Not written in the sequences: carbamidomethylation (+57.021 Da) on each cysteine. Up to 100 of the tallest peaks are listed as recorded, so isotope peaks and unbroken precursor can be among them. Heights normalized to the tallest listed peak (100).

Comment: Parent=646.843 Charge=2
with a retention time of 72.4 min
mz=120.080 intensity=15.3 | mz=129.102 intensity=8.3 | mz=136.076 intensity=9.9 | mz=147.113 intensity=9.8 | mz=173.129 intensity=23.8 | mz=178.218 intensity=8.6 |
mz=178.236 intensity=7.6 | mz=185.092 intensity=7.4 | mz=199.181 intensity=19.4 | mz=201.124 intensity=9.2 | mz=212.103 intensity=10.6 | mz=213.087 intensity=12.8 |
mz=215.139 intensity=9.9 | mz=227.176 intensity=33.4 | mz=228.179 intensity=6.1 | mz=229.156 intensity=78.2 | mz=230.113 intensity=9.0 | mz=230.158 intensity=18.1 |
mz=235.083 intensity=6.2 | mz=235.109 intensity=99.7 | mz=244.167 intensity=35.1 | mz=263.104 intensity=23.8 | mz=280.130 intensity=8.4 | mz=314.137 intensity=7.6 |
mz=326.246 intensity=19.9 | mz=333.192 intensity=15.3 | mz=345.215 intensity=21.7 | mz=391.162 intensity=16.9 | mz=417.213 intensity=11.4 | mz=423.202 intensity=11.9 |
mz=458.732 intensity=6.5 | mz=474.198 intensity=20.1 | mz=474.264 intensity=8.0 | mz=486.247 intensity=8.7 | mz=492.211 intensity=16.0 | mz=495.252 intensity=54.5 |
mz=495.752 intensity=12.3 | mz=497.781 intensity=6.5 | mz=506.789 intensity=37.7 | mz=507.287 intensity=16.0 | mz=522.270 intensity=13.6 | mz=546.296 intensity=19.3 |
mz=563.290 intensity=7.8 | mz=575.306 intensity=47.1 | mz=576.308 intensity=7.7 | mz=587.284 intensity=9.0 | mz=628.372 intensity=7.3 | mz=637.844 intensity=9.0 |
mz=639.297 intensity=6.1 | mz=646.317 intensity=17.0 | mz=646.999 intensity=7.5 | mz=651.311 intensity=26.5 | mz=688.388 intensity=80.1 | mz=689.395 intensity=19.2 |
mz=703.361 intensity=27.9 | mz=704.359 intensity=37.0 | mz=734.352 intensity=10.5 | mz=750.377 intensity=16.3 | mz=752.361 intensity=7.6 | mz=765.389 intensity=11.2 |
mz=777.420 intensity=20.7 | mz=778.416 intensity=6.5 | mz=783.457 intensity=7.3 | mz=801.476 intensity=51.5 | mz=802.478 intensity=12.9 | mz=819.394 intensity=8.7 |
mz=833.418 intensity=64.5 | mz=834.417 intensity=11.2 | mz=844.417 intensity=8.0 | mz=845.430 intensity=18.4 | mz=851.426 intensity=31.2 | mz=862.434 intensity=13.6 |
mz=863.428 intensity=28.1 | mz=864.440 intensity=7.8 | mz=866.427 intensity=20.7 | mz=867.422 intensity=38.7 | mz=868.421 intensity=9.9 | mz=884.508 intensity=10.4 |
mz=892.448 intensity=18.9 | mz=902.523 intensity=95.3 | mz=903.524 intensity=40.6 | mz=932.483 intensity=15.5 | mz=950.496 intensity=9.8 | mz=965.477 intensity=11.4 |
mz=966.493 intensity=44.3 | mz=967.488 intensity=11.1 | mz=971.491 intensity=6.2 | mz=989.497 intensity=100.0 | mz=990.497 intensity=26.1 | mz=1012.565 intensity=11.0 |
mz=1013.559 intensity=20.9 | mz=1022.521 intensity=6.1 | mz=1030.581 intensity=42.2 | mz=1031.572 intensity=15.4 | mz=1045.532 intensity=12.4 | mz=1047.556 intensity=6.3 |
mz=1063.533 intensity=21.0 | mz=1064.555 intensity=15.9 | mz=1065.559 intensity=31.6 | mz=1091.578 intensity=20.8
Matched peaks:
ion	m/z
y1 +K	147.113
y2 +P	244.167
y3 +T	345.215
y5 +TE	575.306
y6 +L	688.388
y7 +L	801.476
y8 +T	902.523
y9 +Q	1030.581
b2 +DF	263.104
b3 +Q	391.162
b4 +T	492.211
y1-H2O	129.102
y7-H2O	783.457
y8-H2O	884.508
y9-H2O	1012.565
y9-NH3	1013.559
y9-H2O^2+	506.789
b4-H2O	474.198
b5-H2O	587.284
a2	235.109
prec-H2O^2+	637.844
Imm-F	120.080
y9-H2O^2+ iso1	507.287
y5 iso1	576.308
y6 iso1	689.395
y7 iso1	802.478
y8 iso1	903.524
First choice: DFQTLLTETPK
Reliability: 99%
Formula: C58H93N13O20
Intensity explained: 37%
Precursor neutral mass: 1291.671 Da
Residues the ladder does not order: D1-F2, T7-E8

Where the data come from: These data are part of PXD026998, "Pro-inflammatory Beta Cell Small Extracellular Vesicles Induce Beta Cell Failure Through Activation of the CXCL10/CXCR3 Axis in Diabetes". The material is from Mus musculus. Conditions of this sample: strain: MIN6; material: small extracellular vesicles from beta cells. Protease used: trypsin. MS2 spectra: HCD, acquired on Orbitrap Fusion Lumos.